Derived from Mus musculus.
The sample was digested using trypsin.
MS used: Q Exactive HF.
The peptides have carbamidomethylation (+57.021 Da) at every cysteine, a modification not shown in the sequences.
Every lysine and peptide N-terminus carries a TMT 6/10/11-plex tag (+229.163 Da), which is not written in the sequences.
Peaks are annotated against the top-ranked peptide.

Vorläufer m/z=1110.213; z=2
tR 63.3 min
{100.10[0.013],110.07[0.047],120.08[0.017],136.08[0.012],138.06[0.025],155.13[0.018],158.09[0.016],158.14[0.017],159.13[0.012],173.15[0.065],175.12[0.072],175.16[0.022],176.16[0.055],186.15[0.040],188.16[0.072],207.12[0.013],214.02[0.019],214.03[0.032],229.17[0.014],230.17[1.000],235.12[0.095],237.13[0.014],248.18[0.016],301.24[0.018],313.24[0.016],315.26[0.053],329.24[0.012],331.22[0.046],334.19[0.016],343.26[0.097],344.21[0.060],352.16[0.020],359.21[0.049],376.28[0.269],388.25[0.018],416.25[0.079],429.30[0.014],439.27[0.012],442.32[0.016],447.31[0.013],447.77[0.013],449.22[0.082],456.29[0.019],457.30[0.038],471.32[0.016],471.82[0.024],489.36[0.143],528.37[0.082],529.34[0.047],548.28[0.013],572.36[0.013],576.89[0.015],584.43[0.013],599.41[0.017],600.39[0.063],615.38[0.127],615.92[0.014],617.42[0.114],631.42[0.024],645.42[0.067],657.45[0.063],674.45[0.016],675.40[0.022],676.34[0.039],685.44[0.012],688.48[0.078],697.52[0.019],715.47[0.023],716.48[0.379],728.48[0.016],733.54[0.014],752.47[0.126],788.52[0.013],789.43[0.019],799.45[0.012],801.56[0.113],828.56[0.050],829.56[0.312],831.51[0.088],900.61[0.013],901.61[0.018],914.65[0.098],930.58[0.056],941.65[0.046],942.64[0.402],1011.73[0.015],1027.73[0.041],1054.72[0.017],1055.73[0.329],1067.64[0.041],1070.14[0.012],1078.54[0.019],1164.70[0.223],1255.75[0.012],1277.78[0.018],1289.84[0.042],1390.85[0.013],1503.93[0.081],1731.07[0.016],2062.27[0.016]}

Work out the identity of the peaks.
110.07: imm(H)
207.12: internal PH-CO
230.17: whole tag
235.12: internal PH
237.13: internal HV
331.22: a1
334.19: internal PHV
352.16: internal HVD
359.21: b1
376.28: y1
449.22: internal PHVD
489.36: y2
548.28: internal PHVDV
576.89: b6^2
584.43: internal KLI
599.41: y3-H2O
600.39: y3-NH3
617.42: y3
645.42: b7^2
676.34: internal PHVDVQ
688.48: a2
697.52: internal KLIL
716.48: b2
752.47: b9^2
801.56: a3
829.56: b3
831.51: y5
914.65: a4
930.58: y6
942.64: b4
1027.73: a5
1055.73: b5
1067.64: y7
1164.70: y8
1277.78: y9
1289.84: b7
1390.85: y10
1503.93: b9
1731.07: b11

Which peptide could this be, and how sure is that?
  EKLILPHVDVQLK, 99%

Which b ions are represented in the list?
b1, b2, b3, b4, b5, b6, b7, b9 and b11.

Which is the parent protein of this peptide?
Isocitrate dehydrogenase [NADP], mitochondrial (Idh2, P54071), residues 68 to 80.

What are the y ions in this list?
y1, y2, y3, y5, y6, y7, y8, y9 and y10.